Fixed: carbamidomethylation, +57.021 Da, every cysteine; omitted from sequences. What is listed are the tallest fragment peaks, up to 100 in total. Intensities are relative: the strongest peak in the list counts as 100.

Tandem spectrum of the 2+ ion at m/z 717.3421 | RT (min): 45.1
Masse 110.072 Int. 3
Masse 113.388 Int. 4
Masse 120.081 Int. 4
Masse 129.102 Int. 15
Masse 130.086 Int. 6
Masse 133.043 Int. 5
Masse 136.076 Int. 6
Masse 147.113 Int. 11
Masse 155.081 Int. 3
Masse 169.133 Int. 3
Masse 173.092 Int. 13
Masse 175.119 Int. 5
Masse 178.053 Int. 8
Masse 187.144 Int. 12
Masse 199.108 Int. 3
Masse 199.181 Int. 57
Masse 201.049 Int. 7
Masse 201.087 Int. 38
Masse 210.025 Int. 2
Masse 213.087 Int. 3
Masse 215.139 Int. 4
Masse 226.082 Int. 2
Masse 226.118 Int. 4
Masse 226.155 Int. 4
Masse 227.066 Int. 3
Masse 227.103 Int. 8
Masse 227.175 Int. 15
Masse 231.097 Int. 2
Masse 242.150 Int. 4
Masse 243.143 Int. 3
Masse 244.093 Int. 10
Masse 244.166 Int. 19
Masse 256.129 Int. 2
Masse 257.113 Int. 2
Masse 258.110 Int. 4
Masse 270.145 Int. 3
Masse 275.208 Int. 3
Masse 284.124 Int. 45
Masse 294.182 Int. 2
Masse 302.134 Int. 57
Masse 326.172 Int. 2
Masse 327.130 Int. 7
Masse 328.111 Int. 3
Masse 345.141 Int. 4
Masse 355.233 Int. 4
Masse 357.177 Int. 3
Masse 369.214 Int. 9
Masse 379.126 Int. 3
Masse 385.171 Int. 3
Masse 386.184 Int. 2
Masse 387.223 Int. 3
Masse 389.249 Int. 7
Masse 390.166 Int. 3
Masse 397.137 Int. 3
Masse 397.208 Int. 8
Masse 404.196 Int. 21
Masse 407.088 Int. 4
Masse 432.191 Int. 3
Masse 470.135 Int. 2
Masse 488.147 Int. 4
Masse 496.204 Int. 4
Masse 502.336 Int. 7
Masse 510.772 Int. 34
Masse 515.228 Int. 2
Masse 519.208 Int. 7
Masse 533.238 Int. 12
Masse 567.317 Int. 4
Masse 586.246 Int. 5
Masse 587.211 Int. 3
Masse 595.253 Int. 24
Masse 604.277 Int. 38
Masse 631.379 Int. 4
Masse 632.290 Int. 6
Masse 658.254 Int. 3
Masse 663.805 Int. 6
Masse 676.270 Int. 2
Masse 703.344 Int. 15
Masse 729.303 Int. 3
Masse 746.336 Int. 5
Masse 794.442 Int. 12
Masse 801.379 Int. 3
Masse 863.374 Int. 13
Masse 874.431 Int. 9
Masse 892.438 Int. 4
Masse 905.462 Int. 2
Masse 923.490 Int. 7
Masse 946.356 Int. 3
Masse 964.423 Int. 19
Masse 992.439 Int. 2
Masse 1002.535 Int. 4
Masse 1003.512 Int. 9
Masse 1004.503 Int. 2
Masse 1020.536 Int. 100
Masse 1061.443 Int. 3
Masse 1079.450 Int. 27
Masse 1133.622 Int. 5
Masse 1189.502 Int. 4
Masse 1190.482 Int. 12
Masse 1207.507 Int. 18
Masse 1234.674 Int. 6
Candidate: LIQDTCVAECPK (confidence 0.99)
Molecular formula: C59H100N16O21S2
Calculated monoisotopic mass: 1432.6690 Da
Mass error: +0.4 ppm
Share of listed intensity explained: 38%
Backbone bonds with an ion: 10 of 11
Observed mass: 1432.670 Da
Labelled peaks: {"y1-H2O": 129.10, "y1-NH3": 130.09, "imm(C(cam))": 133.04, "y1": 147.11, "a2": 199.18, "y2-H2O": 226.16, "b2": 227.18, "y2": 244.17, "internal-QDT-H2O": 327.13, "internal-QDT": 345.14, "b3": 355.23, "internal-IQD": 357.18, "y3-H2O": 386.18, "y3": 404.20, "y7(2+)": 432.19, "y4-H2O": 515.23, "y4": 533.24, "y10-H2O(2+)": 595.25, "y5": 604.28, "y6": 703.34, "y7": 863.37, "y8": 964.42, "y9-H2O": 1061.44, "y9": 1079.45, "y10-H2O": 1189.50, "y10-NH3": 1190.48, "y10": 1207.51}
Further peaks fit a co-eluting peptide: AETLPEYELNKK (2+), giving b2 201.09, y2 275.21, b3 302.13, y3 389.25, y4 502.34, y5 631.38, y6 794.44, y8 1020.54, y9 1133.62, y10 1234.67

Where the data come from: This sample is of Tenebrio molitor origin. Experimental condition: material: ovary; time: 1 days post-eclosion. The peptides result from digestion with trypsin. Mass spectrometer: Q Exactive HF. Fragmentation method: HCD.